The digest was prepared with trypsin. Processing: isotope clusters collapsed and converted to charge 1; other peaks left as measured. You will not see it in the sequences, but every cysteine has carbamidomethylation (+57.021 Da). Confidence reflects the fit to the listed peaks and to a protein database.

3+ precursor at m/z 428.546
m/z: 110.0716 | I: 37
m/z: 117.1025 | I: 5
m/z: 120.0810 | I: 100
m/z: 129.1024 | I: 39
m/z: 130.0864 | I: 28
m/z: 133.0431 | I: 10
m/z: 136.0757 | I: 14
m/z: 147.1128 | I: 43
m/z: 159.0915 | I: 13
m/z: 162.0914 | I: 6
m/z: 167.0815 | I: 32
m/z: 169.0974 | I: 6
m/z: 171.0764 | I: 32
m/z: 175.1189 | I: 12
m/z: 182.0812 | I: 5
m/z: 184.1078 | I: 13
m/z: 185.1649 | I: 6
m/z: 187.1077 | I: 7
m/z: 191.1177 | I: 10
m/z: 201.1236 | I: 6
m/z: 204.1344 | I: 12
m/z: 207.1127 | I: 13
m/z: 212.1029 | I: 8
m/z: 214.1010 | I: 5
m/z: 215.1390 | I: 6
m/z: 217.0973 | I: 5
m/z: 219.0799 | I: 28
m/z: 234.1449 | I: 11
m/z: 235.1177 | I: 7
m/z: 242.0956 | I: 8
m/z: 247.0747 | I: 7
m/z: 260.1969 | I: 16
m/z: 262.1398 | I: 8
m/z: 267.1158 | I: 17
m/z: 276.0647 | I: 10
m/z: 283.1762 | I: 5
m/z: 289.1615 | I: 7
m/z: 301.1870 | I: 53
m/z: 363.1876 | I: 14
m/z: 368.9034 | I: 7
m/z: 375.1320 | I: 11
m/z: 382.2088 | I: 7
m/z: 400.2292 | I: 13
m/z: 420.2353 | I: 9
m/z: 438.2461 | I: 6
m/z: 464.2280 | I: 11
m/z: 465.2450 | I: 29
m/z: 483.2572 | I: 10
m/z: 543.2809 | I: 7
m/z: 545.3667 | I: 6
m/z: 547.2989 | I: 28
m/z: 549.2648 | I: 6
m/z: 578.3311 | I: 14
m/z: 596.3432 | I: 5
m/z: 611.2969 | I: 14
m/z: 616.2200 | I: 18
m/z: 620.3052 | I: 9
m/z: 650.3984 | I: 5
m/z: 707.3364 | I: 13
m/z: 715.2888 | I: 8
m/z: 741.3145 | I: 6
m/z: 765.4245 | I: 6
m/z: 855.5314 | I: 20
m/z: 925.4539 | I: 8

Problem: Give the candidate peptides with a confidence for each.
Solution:
1. QMVCDVLHPGK | secure, 99%

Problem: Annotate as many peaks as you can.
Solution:
- 110.0716: imm. H
- 129.1024: y1-18
- 130.0864: y1-17
- 133.0431: imm. C(cam)
- 147.1128: y1
- 187.1077: y2-17
- 204.1344: y2
- 242.0956: b2-18
- 283.1762: y3-18
- 301.1870: y3
- 375.1320: int. VCD
- 420.2353: y4-18
- 438.2461: y4
- 465.2450: int. DVLH
- 616.2200: b5-18
- 650.3984: y6
- 715.2888: b6-18
- 765.4245: y7
- 925.4539: y8

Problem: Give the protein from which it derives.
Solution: Small ribosomal subunit protein eS24 (RpS24, Q962Q6, Spodoptera frugiperda), residues 23 to 33.

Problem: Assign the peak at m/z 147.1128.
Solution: What appears at m/z 147.1128 is y1, namely the last residue (K), charge 1+.

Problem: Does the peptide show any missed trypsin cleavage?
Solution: Zero missed sites.

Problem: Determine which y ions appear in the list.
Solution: y1, y2, y3, y4, y6, y7 and y8.